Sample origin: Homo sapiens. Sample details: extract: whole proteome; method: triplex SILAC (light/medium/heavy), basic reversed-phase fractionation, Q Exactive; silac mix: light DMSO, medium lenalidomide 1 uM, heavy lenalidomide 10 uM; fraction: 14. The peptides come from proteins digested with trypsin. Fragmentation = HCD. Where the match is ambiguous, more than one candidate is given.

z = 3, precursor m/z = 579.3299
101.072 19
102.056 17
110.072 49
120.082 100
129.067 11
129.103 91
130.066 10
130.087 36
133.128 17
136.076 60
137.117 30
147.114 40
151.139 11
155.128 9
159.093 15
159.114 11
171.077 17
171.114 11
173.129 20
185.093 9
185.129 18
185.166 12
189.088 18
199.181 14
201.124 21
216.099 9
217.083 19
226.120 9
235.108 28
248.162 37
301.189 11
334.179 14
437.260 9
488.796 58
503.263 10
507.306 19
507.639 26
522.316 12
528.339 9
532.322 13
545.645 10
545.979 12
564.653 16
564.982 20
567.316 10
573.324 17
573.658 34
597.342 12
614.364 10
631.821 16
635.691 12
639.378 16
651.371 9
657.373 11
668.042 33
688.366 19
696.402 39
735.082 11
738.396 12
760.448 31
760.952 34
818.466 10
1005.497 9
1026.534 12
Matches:
1. TDKNYIRLEELLTK: 0.99
PTMs: none | Elemental formula: C77H130N20O25 | Intensity explained: 40% | Cleavages seen: 8 of 13 | Protein match: BAG family molecular chaperone regulator 5 (BAG5, Q9UL15) | Protein positions: 391-404
Ion assignments: y1-H2O (129.103), Y immonium (136.076), y1 (147.114), y11²⁺ (696.402), y2 (248.162), y1-NH3 (130.087), y12²⁺ isotope (760.952), parent-H2O³⁺ isotope (573.658), y12²⁺ (760.448), b11²⁺ (688.366), b2 (217.083), a2 (189.088), E immonium (102.056), parent-H2O³⁺ (573.324), b10²⁺ (631.821), y10²⁺ (639.378), y13³⁺ isotope (545.979), y13³⁺ (545.645)